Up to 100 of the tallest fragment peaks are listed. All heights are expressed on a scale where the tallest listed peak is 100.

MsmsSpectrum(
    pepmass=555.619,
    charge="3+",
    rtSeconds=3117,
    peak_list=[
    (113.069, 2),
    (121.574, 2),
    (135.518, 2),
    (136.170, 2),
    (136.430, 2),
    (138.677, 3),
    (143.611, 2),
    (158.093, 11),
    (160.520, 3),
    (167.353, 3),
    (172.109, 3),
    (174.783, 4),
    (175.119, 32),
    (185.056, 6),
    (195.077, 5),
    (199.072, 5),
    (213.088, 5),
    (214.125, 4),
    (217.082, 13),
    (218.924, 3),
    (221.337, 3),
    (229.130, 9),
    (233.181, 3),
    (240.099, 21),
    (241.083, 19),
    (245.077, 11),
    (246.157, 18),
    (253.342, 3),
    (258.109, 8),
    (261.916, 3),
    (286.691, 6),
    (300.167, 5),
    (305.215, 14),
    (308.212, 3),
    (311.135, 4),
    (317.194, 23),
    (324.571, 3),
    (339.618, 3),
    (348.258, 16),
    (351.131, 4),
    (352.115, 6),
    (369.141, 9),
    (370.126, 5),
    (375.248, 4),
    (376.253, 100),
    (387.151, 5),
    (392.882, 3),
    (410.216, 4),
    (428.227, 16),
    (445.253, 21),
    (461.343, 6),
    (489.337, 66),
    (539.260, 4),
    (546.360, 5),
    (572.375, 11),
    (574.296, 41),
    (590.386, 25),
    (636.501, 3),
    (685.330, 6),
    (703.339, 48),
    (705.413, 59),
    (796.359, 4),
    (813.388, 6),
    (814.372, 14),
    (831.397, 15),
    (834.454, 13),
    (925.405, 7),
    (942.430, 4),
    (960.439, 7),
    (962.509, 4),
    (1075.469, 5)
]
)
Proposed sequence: [TMTpro]-ALTDEQEEQAAR - 0.99
Modified residues: a TMTpro tag on the N-terminus
Calculated monoisotopic mass: 1663.8338 Da
Intensity explained: 81%
Protein match: PHD finger protein 24 (Phf24, Q80TL4)
Identified fragments:
376.25 → b1
489.34 → b2
705.41 → b4
703.34 → y6
574.30 → y5
175.12 → y1
590.39 → b3
317.19 → y3
445.25 → y4
240.10 → EQ-H2O internal
246.16 → y2
428.23 → y4-NH3
348.26 → a1
831.40 → y7
305.22 → cleaved tag
814.37 → y7-NH3
834.45 → b5
217.08 → TD internal
572.38 → b3-H2O
158.09 → y1-NH3
245.08 → DE internal
369.14 → EQE-H2O internal
229.13 → y2-NH3
258.11 → EQ internal
960.44 → y8
813.39 → y7-H2O
461.34 → a2
685.33 → y6-H2O
387.15 → EQE internal
300.17 → y3-NH3
1075.47 → y9
199.07 → TD-H2O internal
942.43 → y8-H2O
962.51 → b6

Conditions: The specimen is from Mus musculus. The study asks whether chronic fluoxetine treatment in young adulthood changes the synaptic proteome of the cerebral cortex in the Ts65Dn Down syndrome mouse model compared with euploid littermates. Male trisomic and euploid mice received fluoxetine or water from 28 to 88 days of age (4 per group), and synaptic fractions were compared by multiplexed quantitative proteomics. Sample conditions: strain: Ts65Dn x B6C3F1 offspring; material: cerebral cortex synaptic fraction; extract: Triton-insoluble synaptic fraction. The proteins underwent trypsin digestion. Spectrometer: Orbitrap Fusion.